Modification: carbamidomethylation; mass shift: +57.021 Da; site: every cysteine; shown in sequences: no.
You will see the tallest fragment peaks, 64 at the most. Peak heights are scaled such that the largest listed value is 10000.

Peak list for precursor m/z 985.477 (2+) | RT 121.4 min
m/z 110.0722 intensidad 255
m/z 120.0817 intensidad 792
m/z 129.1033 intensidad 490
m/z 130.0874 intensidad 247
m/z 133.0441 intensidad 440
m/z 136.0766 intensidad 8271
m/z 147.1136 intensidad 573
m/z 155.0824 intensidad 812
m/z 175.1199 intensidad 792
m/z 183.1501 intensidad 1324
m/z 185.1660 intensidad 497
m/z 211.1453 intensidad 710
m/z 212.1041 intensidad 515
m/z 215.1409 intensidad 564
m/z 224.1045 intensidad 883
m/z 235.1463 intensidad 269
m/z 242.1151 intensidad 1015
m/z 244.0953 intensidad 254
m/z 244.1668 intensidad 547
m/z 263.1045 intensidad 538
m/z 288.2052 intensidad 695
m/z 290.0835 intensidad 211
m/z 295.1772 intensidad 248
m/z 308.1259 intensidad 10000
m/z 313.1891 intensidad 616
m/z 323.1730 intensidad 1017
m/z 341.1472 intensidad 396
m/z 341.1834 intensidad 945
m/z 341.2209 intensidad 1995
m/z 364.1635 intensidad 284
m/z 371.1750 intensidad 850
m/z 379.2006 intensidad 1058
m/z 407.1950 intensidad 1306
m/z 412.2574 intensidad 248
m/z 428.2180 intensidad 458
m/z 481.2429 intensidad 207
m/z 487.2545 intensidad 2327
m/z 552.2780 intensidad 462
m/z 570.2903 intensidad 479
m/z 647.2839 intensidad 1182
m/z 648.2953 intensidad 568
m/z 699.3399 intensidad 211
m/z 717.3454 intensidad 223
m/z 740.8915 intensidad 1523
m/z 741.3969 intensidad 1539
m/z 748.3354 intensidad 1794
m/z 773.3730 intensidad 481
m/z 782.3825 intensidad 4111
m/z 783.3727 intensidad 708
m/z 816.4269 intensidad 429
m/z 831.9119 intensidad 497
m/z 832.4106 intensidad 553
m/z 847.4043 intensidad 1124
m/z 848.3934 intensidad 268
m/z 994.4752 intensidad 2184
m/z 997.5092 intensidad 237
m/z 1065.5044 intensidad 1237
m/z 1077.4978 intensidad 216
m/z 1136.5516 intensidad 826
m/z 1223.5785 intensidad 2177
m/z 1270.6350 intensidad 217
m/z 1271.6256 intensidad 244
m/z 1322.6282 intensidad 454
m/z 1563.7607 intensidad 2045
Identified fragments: y1+ +K (147.1136), y4+ +PNE (487.2545), y5+ +C (647.2839), y6+ +T (748.3354), y7+ +V (847.4043), y8+ +F (994.4752), y9+ +A (1065.5044), y10+ +A (1136.5516), y11+ +S (1223.5785), y15+ (1563.7607), y15++ (782.3825), y16++ +V (831.9119), b3+ +SGY (308.1259), b4+ +V (407.1950), b7+ +PGS (648.2953), y1-H2O+ (129.1033), y1-NH3+ (130.0874), y15-H2O++ (773.3730), a4+ (379.2006), int. PG (155.0824), int. PN (212.1041), int. PGS-H2O (224.1045), int. PGS (242.1151), int. NE (244.0953), int. PNE (341.1472), int. VPGS (341.1834), int. PGSVS (428.2180), immonium F (120.0817), immonium C(cam) (133.0441), immonium Y (136.0766), y16++ 13C (832.4106)
ID: SGYVPGSVSAAFVTCPNEK
How sure: 0.99
Modified residues: only the fixed ones
Chemical formula: C86H132N22O29S
Monoisotopic mass: 1968.9251 Da
Organism: Homo sapiens
Precursor neutral mass: 1968.939 Da
Order not shown by the fragments: S1-Y3, P5-S7, P16-E18

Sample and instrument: The sample derives from Homo sapiens. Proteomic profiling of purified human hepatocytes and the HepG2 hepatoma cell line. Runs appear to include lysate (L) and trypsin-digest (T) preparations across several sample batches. Recorded for this sample: method: Q Exactive, LC-MS/MS. Precursors were fragmented using HCD.